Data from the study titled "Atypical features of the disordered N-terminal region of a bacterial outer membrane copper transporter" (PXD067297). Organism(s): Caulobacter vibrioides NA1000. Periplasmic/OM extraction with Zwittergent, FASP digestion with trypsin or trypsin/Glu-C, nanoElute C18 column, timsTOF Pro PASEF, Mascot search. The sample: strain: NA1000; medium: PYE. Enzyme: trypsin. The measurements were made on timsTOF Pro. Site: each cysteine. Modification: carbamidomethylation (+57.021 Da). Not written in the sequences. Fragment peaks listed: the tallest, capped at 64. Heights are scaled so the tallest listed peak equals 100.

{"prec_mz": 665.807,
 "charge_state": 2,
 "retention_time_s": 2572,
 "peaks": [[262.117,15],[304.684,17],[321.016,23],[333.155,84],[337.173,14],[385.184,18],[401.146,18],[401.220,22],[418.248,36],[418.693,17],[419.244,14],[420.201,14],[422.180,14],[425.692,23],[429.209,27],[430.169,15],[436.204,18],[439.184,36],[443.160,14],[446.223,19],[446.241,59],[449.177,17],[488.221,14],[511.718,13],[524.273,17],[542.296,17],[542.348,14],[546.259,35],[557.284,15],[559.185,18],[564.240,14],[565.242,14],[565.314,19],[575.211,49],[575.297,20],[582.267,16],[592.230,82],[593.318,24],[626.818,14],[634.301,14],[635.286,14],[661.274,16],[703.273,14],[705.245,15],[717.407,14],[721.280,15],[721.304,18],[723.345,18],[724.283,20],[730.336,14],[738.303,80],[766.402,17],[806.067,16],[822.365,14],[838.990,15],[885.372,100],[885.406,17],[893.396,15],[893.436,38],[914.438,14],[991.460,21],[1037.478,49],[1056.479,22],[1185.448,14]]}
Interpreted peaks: 439.184 [y3], 738.303 [y6], 885.372 [y7], 333.155 [b3], 446.241 [b4], 593.318 [b5], 721.280 [y6-NH3], 429.209 [b4-NH3], 575.297 [b5-H2O], 1037.478 [b9-H2O], 418.248 [a4], 565.314 [a5]
Possible sequences:
  ANFLFGNQYEQ: low
Precursor neutral mass: 1329.599 Da